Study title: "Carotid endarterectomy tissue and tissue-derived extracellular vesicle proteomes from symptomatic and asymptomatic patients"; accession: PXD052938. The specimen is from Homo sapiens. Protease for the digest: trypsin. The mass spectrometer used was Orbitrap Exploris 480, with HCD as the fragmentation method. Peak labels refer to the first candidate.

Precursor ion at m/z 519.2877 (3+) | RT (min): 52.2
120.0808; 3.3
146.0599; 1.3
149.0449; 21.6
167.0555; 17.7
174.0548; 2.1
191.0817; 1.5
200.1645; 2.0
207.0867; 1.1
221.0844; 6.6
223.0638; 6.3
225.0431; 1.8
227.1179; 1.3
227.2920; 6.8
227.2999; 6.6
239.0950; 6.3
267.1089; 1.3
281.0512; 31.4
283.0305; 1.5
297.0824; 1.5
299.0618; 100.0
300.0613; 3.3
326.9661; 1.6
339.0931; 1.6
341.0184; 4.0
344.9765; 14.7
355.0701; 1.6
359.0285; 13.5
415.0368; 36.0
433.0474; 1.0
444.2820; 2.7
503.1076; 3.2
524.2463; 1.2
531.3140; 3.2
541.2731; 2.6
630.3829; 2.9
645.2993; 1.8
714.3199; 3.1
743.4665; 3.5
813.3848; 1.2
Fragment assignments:
* 444.2820 = y4
* 531.3140 = y5 +S
* 630.3829 = y6 +V
* 743.4665 = y7 +L
* 267.1089 = b2 +HE
* 524.2463 = b5 +VTG
* 714.3199 = b6 +W(kyn)
* 813.3848 = b7 +V
Candidate: HEVTGW(kyn)VLVSPLSK 0.40
Observed mass: 1554.841 Da